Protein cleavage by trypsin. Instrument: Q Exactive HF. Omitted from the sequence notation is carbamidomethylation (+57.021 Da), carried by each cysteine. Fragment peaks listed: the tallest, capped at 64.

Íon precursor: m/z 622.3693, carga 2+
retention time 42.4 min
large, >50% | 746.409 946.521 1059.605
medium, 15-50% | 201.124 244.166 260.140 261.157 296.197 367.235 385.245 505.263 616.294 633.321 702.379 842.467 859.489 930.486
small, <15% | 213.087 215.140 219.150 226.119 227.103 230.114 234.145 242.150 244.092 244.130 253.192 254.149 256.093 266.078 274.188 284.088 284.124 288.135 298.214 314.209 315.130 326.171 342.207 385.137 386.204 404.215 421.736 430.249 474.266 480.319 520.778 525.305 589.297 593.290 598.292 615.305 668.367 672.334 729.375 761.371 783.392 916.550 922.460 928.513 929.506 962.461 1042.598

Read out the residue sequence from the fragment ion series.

At charge 2+, a precursor m/z of 622.3693 gives a neutral mass of 1242.724 Da.

y ladder as read from the C-terminus, with water plus a proton (19.018) as the base:
y2 261.157: +242.139 = tentatively E + L/I, or K + N, order unknown
y3 404.215: +143.058 = E(+14.02)
y4 505.263: +101.048 = T
y5 633.321: +128.058 = Q
y6 746.409: +113.088 = L/I
y7 859.489: +113.080 = L/I
y8 946.521: +87.032 = S
y9 1059.605: +113.084 = L/I
Beyond the last y ion, up to the whole peptide (MH+): 184.13 = tentatively A + L/I, order unknown

b series (read from the N-terminus; start 1.007, a proton):
b? 298.214: +297.207 = unidentified residues
b? 385.245: +87.031 = S

Putting the steps together: [184.13]LSLLQTE(+14.02)[242.139]. This is not a full sequence. L = Leu or Ile.

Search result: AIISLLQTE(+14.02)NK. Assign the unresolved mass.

184.13 = AI (calculated 184.121)
242.139 = NK (calculated 242.138)
Whole peptide: calculated 1242.718 Da, measured 1242.724.

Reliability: fairly confident
Fragment assignments: 946.52 (y(8)), 746.41 (y(6)), 1059.61 (y(9)), 505.26 (y(4)), 633.32 (y(5)), 859.49 (y(7)), 367.24 (b(4)-H2O), 842.47 (y(7)-NH3), 201.12 (int. IS), 616.29 (y(5)-NH3), 261.16 (y(2)), 296.20 (int. IIS-H2O), 385.25 (b(4)), 404.22 (y(3)), 314.21 (int. IIS), 386.20 (y(3)-H2O), 615.31 (y(5)-H2O), 244.13 (y(2)-NH3), 242.15 (int. LQ), 928.51 (y(8)-H2O), 421.74 (y(7)-NH3++), 298.21 (b(3)), 729.38 (y(6)-NH3), 480.32 (b(5)-H2O), 430.25 (y(7)++), 230.11 (int. QT)